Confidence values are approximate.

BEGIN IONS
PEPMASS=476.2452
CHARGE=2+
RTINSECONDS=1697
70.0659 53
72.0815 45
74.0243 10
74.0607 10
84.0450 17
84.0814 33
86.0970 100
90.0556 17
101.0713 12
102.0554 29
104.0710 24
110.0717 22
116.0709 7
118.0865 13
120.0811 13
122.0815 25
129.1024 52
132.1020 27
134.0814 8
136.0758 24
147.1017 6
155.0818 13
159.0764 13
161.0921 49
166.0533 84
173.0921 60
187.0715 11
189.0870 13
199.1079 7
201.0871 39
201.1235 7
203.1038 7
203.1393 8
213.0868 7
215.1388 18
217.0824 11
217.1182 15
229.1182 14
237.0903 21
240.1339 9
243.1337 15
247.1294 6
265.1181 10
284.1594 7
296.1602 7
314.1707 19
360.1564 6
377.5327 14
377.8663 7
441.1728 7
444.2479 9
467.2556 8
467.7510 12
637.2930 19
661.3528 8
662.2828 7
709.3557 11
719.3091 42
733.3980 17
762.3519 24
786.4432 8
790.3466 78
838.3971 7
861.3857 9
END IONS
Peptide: LEKGSLSAM[Oxidation]
Confidence: more likely than not
Precursor neutral mass: 950.476 Da
Fragment matches: 84.0450 immonium E-18; 84.0814 immonium K-17; 86.0970 immonium L/I; 102.0554 immonium E; 166.0533 y1; 173.0921 y2-64; 215.1388 a2; 237.0903 y2; 243.1337 b2; 444.2479 precursor-64^2; 709.3557 y7; 786.4432 b8; 838.3971 y8

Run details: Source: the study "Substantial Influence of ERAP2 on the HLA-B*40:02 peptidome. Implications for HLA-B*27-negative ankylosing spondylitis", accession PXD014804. The sample was sourced from Homo sapiens. The study asks how the aminopeptidase ERAP2 shapes the peptide repertoire presented by HLA-B*40:02, an MHC class I allele linked to ankylosing spondylitis. HLA-B*40:02-bound peptides from wild-type and CRISPR ERAP2-knockout C1R-B*40:02 transfectant cells were compared by label-free quantitative LC-MS/MS, with three independent preparations per cell line. Experimental condition: strain: HMy2.C1R transfected with HLA-B*40:02; material: B lymphoblastoid cells; extract: HLA class I-bound peptides (W6/32 immunoaffinity, acid elution). Protease treatment was omitted before the peptides were measured. Instrument: Q Exactive; fragmentation: HCD.